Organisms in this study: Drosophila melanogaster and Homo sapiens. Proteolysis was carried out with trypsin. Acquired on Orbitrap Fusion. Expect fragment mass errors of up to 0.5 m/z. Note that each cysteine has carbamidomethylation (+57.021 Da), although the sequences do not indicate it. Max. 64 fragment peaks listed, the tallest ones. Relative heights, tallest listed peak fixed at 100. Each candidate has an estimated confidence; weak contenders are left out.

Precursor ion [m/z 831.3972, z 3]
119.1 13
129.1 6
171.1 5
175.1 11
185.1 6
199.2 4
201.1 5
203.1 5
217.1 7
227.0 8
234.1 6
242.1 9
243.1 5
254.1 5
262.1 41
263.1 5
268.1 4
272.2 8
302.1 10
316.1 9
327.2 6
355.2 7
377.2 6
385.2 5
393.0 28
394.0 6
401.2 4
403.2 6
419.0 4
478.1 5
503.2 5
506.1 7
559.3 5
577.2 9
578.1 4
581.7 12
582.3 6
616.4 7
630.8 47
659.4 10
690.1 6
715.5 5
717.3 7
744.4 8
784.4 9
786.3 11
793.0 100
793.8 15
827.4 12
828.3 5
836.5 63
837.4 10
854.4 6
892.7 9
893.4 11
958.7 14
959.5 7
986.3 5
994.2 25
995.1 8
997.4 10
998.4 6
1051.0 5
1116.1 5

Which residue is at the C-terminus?
The residue is arginine (R).

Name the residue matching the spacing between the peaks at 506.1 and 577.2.
The gap equals 71.1 and corresponds to alanine (A), which has a residue mass of 71.0.

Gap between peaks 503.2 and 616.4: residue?
The gap is 113.2, which matches leucine or isoleucine (L/I), residue mass 113.1.

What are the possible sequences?
TCMIAMISPGLSSCEHTLNTLR (confidence 99%)

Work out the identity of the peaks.
175.1 y1; 234.1 a2; 262.1 b2; 393.0 b3; 394.0 b3 isotope; 503.2 y4; 506.1 b4; 559.3 b5-18; 577.2 b5; 578.1 b5 isotope; 616.4 y5; 659.4 y11^2; 717.3 y6; 744.4 y13^2 or y20^3; 784.4 y14-17^2 or y14-18^2; 793.0 y14^2; 827.4 y15-18^2; 836.5 y15^2; 854.4 y7; 893.4 y16^2; 958.7 y17^2; 994.2 y18^2; 1116.1 y20^2

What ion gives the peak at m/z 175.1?
The peak at m/z 175.1 is the ion y1, which here means the last residue (R), charge 1+.

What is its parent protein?
Kinesin-like protein Klp10A (Klp10A, Q960Z0, Drosophila melanogaster), residues 581 to 602.